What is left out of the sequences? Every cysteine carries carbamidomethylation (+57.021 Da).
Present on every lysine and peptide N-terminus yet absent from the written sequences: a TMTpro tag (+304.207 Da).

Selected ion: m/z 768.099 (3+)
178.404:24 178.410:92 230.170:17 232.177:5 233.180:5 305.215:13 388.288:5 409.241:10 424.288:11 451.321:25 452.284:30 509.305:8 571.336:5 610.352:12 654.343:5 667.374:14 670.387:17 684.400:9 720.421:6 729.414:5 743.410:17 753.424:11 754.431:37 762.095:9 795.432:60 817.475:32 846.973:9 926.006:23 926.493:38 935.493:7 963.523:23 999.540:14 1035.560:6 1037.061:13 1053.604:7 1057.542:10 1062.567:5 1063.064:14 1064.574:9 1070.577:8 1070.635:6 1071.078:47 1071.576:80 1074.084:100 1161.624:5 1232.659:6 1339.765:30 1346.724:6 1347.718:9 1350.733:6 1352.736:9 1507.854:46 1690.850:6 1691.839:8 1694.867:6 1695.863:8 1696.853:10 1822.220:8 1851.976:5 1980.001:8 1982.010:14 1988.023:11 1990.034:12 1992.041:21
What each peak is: {"y1 +K": 451.321, "y4 +PGD": 720.421, "y5 +P": 817.475, "y5++": 409.241, "y7 +PR": 1070.635, "y8++ +A": 571.336, "y10 +PT": 1339.765, "y10++": 670.387, "y12 +PA": 1507.854, "y12++": 754.431, "y14++ +GQ": 846.973, "y16++ +GT": 926.006, "b1 +F": 452.284, "b2 +G": 509.305, "b3 +T": 610.352, "b4 +G": 667.374, "b5 +Q": 795.432, "b7 +PA": 963.523, "b9 +PT": 1161.624, "b10 +A": 1232.659, "b12++ +PR": 743.410, "b16": 1851.976, "b16++": 926.493, "y7-NH3": 1053.604, "a1": 424.288, "p-H2O+++": 762.095, "cleaved tag": 305.215}
ID: FGTGQPAPTAPRPPGDK - almost certain
Mods: only the fixed ones
Theoretical neutral mass: 2301.2727 Da
Bonds covered: 11 of 16
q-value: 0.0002
Protein match: TAF6-like RNA polymerase II p300/CBP-associated factor-associated factor 65 kDa subunit 6L (TAF6L, Q9Y6J9)
Protein positions: 456-472
Species: Homo sapiens
Observed mass: 2301.275 Da

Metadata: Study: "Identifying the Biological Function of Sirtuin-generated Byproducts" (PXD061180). The sample is from Homo sapiens. The sample: strain: HCT116; material: cell lysate; extract: soluble fraction after 48-58 °C heat gradient; multiplexed treatments: water control, O-acetyl-ADP-ribose, ADP-ribose, nicotinamide, NAD, AMP (1 mM each). Digestion of the proteins employed trypsin. The mass spectrometer used was Orbitrap Fusion Lumos, with HCD as the fragmentation method.